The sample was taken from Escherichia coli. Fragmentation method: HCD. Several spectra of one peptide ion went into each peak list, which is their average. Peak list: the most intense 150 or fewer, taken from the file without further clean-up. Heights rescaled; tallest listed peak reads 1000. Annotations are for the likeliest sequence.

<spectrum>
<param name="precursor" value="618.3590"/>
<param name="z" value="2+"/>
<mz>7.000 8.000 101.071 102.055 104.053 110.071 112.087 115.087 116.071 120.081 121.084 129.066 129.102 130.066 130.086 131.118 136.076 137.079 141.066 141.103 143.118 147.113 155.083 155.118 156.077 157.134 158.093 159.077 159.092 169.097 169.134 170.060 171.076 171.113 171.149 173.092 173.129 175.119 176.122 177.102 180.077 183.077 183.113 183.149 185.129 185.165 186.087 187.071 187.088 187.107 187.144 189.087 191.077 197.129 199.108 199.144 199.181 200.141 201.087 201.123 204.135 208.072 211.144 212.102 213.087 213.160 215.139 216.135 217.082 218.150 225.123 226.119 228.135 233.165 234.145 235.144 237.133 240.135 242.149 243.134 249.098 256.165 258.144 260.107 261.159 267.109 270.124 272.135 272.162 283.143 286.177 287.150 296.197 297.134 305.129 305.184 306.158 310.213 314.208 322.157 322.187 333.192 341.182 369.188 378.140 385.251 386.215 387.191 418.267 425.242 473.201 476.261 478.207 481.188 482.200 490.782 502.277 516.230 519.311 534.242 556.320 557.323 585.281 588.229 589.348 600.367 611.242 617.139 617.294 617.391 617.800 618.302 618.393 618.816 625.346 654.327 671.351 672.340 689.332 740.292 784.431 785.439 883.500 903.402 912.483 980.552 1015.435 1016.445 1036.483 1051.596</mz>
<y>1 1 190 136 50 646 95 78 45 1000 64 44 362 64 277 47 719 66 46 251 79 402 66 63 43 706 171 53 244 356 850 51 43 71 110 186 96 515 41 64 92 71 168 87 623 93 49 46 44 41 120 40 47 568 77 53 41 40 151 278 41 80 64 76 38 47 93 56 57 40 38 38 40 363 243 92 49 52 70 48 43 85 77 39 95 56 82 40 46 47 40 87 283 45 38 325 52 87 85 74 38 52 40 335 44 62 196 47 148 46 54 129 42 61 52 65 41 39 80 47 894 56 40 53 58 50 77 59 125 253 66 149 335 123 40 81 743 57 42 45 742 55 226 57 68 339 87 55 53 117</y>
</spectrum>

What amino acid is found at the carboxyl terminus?
Arginine, R.

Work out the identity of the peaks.
mz,ion
112.087,imm(R-NH3)
157.134,a2
158.093,y1-NH3
175.119,y1
176.122,y1 isotope
185.129,b2
256.165,b3
272.135,y2-NH3
310.213,internal PVL
369.188,y3-NH3
386.215,y3
425.242,internal PVLN[+0.9840]
490.782,y9++
556.320,y5
557.323,y5 isotope
654.327,y6-NH3
671.351,y6
784.431,y7
785.439,y7 isotope
883.500,y8
980.552,y9
1051.596,y10

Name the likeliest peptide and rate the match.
{"AIAPVLN[+0.9840]GIPNR": "99%"}

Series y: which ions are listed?
y1, y3, y5, y6, y7, y8, y9 and y10.

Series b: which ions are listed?
b2 and b3.